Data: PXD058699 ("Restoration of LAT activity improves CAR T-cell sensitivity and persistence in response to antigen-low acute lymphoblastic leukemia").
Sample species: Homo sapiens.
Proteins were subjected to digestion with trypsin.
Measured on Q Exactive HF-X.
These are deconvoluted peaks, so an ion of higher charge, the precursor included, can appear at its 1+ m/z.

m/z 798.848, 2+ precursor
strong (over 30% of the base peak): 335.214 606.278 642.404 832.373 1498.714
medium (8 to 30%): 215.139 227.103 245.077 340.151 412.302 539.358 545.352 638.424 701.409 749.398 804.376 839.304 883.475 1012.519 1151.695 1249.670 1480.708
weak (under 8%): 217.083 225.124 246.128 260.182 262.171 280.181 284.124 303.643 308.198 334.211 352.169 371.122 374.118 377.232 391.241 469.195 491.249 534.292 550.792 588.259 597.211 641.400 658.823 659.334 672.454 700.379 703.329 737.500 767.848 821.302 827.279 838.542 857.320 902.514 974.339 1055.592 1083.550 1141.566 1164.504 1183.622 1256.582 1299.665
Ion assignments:
- y3 +PGR(+6.02), 335.214
- y5 +PL, 545.352
- y6 +P, 642.404
- y9-H3PO4, 883.475
- y10-H3PO4, 1012.519
- y11-H3PO4, 1141.566
- y12-H3PO4, 1256.582
- b2-H2O, 225.124
- b3-H2O, 340.151
- b4-H2O, 469.195
- b8-H3PO4, 857.320
- b11-H3PO4, 1164.504
- a2, 215.139
- internal PPL, 308.198
- internal DEE, 374.118
Candidates, best first:
1. ELDEEGS(+79.97)DPPLPGR(+6.02), high
Matched intensity: 39% | Protein match: Protein cholesin (CHLSN, Q9BRJ6) | Location: 169-182 | Taxon: Homo sapiens | Residues whose order the peaks leave open: E1-D8, P10-L11, P12-R14